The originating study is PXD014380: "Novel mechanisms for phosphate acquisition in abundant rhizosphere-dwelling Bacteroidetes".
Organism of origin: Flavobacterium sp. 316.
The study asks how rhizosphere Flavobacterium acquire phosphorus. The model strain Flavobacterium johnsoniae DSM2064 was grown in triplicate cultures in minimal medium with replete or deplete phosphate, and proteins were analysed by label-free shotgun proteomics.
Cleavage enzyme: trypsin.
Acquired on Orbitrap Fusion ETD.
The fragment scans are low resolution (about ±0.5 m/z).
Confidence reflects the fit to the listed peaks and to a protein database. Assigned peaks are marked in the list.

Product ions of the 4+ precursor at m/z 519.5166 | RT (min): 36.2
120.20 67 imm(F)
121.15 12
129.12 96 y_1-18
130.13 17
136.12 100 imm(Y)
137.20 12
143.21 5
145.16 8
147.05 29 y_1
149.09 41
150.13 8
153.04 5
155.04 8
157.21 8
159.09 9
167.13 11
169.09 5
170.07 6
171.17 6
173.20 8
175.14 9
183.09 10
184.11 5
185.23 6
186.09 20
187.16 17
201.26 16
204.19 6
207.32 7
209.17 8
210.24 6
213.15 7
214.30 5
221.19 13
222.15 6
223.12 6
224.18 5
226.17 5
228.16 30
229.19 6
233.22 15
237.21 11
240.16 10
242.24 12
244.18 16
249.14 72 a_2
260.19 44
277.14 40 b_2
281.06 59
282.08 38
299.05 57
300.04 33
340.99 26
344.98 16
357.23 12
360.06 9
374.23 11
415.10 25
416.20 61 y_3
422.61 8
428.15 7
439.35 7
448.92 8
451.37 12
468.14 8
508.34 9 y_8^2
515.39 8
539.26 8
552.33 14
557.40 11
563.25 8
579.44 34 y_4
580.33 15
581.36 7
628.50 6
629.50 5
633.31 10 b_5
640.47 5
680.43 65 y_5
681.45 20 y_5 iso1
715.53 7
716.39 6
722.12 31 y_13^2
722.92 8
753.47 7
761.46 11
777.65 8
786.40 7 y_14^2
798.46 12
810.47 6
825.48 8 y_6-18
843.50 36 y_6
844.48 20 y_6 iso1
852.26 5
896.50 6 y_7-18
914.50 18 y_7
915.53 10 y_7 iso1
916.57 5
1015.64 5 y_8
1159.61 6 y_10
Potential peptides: {"FEVKEPGEGSTAYTYIRK": 0.99}
PTMs: none; Calculated mass: 2074.0371 Da; Cleavages seen: 11 of 17; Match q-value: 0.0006; Precursor neutral mass: 2074.037 Da; Residues the ladder does not order: F1-E2, V3-K4, P6-E8, G9-S10, I16-R17